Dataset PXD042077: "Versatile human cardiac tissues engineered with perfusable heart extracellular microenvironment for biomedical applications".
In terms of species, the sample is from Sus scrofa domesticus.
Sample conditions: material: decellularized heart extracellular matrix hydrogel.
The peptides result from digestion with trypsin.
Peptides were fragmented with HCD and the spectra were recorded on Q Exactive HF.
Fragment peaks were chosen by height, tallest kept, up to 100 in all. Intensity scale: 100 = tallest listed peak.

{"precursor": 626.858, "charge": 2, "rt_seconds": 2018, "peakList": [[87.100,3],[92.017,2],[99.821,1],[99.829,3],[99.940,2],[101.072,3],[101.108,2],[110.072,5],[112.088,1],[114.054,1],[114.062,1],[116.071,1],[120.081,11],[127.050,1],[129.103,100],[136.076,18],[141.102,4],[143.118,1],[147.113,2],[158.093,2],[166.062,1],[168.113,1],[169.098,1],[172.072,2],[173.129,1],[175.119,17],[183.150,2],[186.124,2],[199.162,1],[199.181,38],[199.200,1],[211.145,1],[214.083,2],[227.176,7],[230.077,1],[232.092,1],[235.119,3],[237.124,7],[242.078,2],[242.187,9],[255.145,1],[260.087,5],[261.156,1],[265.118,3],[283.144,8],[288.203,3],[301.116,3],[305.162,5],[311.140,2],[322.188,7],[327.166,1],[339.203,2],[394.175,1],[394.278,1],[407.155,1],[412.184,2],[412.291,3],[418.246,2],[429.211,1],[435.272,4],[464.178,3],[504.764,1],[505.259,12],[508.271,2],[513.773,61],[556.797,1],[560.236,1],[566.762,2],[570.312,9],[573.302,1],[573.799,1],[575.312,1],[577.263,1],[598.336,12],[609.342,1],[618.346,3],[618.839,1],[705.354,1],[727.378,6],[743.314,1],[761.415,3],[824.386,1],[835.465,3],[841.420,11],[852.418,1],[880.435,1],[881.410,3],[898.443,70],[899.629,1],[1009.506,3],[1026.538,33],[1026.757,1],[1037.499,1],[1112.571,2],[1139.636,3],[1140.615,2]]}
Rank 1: LLKGNEYIFR
Probability: 50%
Competing matches: IIKGNEYIFR - 50%
Mass alone cannot separate the I and L versions.
Observed mass: 1251.701 Da
Interpreted peaks for the first candidate: imm. K at 101.11 | imm. R-NH3 at 112.09 | imm. F at 120.08 | imm. Y at 136.08 | y1-NH3 at 158.09 | internal GN at 172.07 | y1 at 175.12 | internal KG at 186.12 | a2 at 199.18 | b2 at 227.18 | internal LK at 242.19 | internal GNE at 301.12 | y2-NH3 at 305.16 | y2 at 322.19 | b4-H2O at 394.28 | internal NEY at 407.16 | b4 at 412.29 | y3-NH3 at 418.25 | internal KGNE at 429.21 | y3 at 435.27 | internal GNEY at 464.18 | y8-H2O²⁺ at 504.76 | y8-NH3²⁺ at 505.26 | y8²⁺ at 513.77 | y9²⁺ at 570.31 | y4 at 598.34 | parent-NH3²⁺ at 618.35 | y5 at 727.38 | y6 at 841.42 | y7-H2O at 880.44 | y7-NH3 at 881.41 | y7 at 898.44 | y8-NH3 at 1009.51 | y8 at 1026.54